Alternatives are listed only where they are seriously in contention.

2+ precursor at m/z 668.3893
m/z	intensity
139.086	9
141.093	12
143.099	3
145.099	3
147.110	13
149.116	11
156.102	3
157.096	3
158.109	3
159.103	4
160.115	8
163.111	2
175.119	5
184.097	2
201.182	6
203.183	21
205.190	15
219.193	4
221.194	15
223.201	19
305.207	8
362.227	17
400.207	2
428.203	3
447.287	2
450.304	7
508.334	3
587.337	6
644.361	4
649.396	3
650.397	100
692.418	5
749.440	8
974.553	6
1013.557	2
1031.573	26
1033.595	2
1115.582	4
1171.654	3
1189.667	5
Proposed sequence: (+304.21)-GPQGPSGK(+304.21) (weak, 60%); or other (weak, 40%)
Assigned peaks: [(362.227, "b(1)"), (508.334, "y(2)"), (587.337, "b(3)"), (644.361, "b(4)"), (692.418, "y(4)"), (749.440, "y(5)"), (974.553, "y(7)")]

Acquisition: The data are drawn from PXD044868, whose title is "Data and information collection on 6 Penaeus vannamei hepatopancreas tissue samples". Organism: Penaeus vannamei. Experimental condition: material: hepatopancreas; treatment: white spot syndrome virus infection; time: 12 h post infection. The digest was prepared with trypsin. Acquisition was done on Q Exactive HF.